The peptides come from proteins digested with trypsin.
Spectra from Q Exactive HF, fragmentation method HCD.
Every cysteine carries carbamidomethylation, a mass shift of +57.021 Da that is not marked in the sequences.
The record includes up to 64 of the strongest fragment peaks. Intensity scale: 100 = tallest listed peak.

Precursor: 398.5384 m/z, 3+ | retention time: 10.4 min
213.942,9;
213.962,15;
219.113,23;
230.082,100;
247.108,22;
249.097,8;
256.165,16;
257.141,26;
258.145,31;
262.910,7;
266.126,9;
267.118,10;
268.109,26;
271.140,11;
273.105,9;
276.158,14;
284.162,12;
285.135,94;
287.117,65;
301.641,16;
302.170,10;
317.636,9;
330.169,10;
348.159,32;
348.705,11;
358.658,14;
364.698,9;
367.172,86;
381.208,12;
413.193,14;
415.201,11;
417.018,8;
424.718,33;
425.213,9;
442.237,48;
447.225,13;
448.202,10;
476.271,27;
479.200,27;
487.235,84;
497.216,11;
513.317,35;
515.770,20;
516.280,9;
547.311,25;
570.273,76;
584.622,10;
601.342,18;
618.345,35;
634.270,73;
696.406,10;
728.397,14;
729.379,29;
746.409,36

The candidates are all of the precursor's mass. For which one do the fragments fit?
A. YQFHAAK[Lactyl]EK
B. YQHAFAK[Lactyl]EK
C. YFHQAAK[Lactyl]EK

Candidate C: YFHQAAK[Lactyl]EK. In terms of matched b and y ions, the counts are 5 for A, 4 for B and 8 for C.

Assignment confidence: fairly high, 85%
Identified fragments:
276.158  y_2 +EK
476.271  y_3 +K[Lactyl]
547.311  y_4 +A
618.345  y_5 +A
746.409  y_6 +Q
442.237  y_7(2+) +H
515.770  y_8(2+) +F
448.202  b_3 +YFH
258.145  y_2-H2O
728.397  y_6-H2O
729.379  y_6-NH3
364.698  y_6-H2O(2+)
271.140  int QAA
413.193  int FHQ